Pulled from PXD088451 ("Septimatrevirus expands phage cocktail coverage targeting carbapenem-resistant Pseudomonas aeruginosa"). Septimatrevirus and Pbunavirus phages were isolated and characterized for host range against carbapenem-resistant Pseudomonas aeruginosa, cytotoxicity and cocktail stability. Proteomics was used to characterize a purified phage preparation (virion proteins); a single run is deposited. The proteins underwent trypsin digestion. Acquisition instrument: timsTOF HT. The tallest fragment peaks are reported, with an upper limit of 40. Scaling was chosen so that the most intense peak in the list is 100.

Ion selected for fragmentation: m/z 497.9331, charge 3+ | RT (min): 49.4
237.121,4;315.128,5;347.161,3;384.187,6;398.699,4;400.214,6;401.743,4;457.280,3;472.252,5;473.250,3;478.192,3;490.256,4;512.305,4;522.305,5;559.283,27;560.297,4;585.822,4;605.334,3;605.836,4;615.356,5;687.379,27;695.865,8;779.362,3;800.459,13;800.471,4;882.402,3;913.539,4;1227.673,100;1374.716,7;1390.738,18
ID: TYGEQLLKSAPER, confident, 99%
Mods: none | Mass error: +3.1 ppm | Explained intensity: 81% | Cleavages seen: 8 of 12 | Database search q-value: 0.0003 | Source protein: Internal (Core) protein (A0A6M4B765) | Residues: 793-805
Fragment annotation: y11 (1227.673), y6 (687.379), y5 (559.283), y12 (1390.738), y7 (800.459), y12^2 (695.865), y3-NH3 (384.187), internal GEQ (315.128), y4 (472.252), y8 (913.539), y9-H2O^2 (512.305), y10^2 (585.822), y11-NH3^2 (605.836), a2 (237.121), y11-H2O^2 (605.334), internal YGEQ (478.192), y8^2 (457.280)